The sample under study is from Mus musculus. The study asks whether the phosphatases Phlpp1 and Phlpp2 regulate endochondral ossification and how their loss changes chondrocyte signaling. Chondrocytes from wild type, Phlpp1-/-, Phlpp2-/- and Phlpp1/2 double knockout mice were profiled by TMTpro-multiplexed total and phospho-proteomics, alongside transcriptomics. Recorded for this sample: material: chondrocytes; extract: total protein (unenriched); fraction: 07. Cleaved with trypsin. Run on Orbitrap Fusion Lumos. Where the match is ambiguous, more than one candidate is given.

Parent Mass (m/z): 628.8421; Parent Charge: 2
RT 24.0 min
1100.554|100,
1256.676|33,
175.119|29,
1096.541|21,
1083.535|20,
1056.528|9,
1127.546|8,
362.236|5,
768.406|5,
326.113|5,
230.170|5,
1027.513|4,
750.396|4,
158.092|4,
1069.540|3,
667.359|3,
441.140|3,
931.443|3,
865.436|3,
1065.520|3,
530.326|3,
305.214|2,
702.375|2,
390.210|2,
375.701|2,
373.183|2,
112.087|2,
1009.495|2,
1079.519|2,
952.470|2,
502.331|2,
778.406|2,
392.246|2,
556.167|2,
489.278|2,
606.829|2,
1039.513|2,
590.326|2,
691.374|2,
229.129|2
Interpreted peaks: 175.12 y1 +R; 390.21 y4 +GSA; 489.28 y5 +V; 590.33 y6 +T; 691.37 y7 +T; 778.41 y8 +S; 865.44 y9 +S; 392.25 b1 +(+304.21)-S; 667.36 b4 +SST; 768.41 b5 +T; 158.09 y1-NH3; 229.13 y2-NH3; 373.18 y4-NH3; 750.40 b5-H2O; 1256.68 precursor; 112.09 imm(R-NH3); 305.21 intact tag
Likeliest peptide: (+304.21)-SSSTTVGSAR [99%]
PTMs: a TMTpro tag on the N-terminus; Chemical formula: C44[13C]7H90N14[15N]2O20; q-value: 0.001; From protein: Myeloid-associated differentiation marker (Myadm, O35682); Organism: Mus musculus; Neutral mass: 1255.670 Da; Specificity: one end was not made by the enzyme; Residues the ladder does not order: G7-A9